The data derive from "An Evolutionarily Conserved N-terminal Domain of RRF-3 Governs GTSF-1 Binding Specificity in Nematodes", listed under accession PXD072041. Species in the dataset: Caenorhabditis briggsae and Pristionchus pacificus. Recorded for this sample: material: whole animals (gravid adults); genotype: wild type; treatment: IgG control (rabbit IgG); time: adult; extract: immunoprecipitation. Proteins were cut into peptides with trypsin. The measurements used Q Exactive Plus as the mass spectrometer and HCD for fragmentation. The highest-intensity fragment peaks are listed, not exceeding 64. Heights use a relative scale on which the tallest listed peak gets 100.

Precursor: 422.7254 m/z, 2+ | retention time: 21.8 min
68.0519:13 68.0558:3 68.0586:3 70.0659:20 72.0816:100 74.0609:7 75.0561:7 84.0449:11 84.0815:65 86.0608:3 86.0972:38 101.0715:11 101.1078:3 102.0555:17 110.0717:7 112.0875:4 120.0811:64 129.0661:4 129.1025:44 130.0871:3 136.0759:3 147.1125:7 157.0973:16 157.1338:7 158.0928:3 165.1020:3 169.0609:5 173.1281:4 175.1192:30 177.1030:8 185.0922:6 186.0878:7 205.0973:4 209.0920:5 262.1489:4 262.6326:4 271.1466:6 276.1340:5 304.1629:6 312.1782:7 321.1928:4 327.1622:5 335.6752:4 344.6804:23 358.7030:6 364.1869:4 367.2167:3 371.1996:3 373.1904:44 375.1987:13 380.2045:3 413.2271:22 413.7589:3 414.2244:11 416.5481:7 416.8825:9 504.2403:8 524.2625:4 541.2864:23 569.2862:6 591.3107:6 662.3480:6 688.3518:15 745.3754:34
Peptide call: VGFQTHR
Posterior probability: 0.99
Close rivals: none found
Modifications: none
Elemental formula: C37H57N13O10
Precursor error: +1.3 ppm
Explained intensity: 61%
Backbone bonds with an ion: 6 of 6
Observed mass: 843.436 Da
Fragment matches: {"175.12": "y1", "312.18": "y2", "413.23": "y3", "541.29": "y4", "271.15": "y4^2+", "688.35": "y5", "344.68": "y5^2+", "745.38": "y6", "373.19": "y6^2+", "157.10": "b2", "304.16": "b3", "158.09": "y1-NH3", "524.26": "y4-NH3", "262.63": "y4-NH3^2+", "364.19": "y6-H2O^2+", "129.10": "a2", "177.10": "GF-CO internal", "205.10": "GF internal", "276.13": "FQ internal", "72.08": "V immonium", "74.06": "T immonium", "84.04": "Q-NH3 immonium", "101.07": "Q immonium", "110.07": "H immonium", "112.09": "R-NH3 immonium", "120.08": "F immonium"}